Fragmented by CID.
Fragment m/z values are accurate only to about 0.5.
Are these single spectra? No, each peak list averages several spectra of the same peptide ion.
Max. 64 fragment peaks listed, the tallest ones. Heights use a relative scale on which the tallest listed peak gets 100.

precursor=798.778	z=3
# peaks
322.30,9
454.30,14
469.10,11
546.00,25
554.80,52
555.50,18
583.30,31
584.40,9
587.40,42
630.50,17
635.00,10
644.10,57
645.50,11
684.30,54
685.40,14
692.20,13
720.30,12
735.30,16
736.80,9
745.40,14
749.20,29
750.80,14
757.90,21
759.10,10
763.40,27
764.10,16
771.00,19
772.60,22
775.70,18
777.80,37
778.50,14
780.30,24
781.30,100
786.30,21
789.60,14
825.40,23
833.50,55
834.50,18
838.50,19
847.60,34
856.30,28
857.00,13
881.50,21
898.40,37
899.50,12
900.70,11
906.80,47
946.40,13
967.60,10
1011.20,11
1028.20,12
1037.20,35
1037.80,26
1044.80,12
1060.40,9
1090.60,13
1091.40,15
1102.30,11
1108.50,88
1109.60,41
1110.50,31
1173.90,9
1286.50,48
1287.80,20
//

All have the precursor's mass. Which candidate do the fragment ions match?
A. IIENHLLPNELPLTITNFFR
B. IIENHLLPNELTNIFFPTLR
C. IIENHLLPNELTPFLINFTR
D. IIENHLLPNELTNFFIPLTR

A fits best. Matched b and y ions: 22 for A, 13 for B, 13 for C and 14 for D.

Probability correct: 0.99
Fragment assignments: 781.30 [y13(2+)], 1108.50 [y9], 644.10 [b11(2+)], 833.50 [b7], 684.30 [y5], 554.80 [y9(2+)], 1286.50 [b11], 906.80 [b16(2+)], 587.40 [b10(2+)], 1109.60 [y9 M+1], 898.40 [y7], 1037.20 [b18(2+)], 583.30 [y4], 749.20 [b13(2+)], 856.30 [b15(2+)], 780.30 [y6-NH3], 834.50 [b7 M+1], 685.40 [y5 M+1], 1090.60 [y9-H2O], 899.50 [y7 M+1], 720.30 [b6], 1028.20 [b18-H2O(2+)], 469.10 [y3], 635.00 [b11-H2O(2+)], 322.30 [y2], 584.40 [y4 M+1]